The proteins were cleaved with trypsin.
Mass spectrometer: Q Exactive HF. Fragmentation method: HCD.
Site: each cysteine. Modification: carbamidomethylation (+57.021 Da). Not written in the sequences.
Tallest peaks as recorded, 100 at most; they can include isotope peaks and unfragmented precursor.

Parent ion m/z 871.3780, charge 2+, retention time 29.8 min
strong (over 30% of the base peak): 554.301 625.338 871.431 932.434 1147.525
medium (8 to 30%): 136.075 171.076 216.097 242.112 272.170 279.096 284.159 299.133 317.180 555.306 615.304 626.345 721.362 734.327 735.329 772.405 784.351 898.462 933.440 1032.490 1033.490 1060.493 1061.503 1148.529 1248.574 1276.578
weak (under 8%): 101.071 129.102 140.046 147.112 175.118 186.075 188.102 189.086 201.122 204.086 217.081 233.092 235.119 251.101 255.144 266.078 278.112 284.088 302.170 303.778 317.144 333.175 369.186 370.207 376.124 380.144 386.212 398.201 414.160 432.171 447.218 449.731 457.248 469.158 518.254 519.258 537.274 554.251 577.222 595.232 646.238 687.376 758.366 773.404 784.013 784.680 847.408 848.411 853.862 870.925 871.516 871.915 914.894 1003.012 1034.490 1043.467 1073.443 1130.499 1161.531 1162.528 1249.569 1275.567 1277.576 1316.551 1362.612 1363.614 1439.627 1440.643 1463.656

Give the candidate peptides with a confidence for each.
YDTNTSQCFAPANPR [99%]

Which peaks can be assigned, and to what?
101.071 (immonium Q); 136.075 (immonium Y); 171.076 (internal-TS-H2O); 175.118 (y1); 188.102 (internal-TN-CO); 189.086 (internal-TS); 216.097 (internal-TN); 217.081 (internal-DT); 251.101 (a2); 255.144 (y2-NH3); 272.170 (y2); 279.096 (b2); 299.133 (internal-TNT-H2O); 317.144 (internal-TNT); 369.186 (y3-NH3); 376.124 (internal-SQC); 380.144 (b3); 386.212 (y3); 432.171 (internal-DTNT); 457.248 (y4); 537.274 (y5-NH3); 554.301 (y5); 555.306 (y5 iso1); 577.222 (b5-H2O); 595.232 (b5); 625.338 (y6); 626.345 (y6 iso1); 772.405 (y7); 773.404 (y7 iso1); 932.434 (y8); 933.440 (y8 iso1); 1043.467 (y9-NH3); 1060.493 (y9); 1061.503 (y9 iso1); 1130.499 (y10-NH3); 1147.525 (y10); 1148.529 (y10 iso1); 1248.574 (y11); 1249.569 (y11 iso1); 1362.612 (y12); 1363.614 (y12 iso1); 1463.656 (y13)

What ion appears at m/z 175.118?
That's y1 at m/z 175.118, in other words the last residue (R), charge 1+.

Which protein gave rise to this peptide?
Cleavage stimulation factor 50 kDa subunit (LOC116308270, A0A6P8J4F6, Actinia tenebrosa), residues 262 to 276.

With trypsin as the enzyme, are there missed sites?
The peptide contains none.

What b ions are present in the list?
b2, b3 and b5.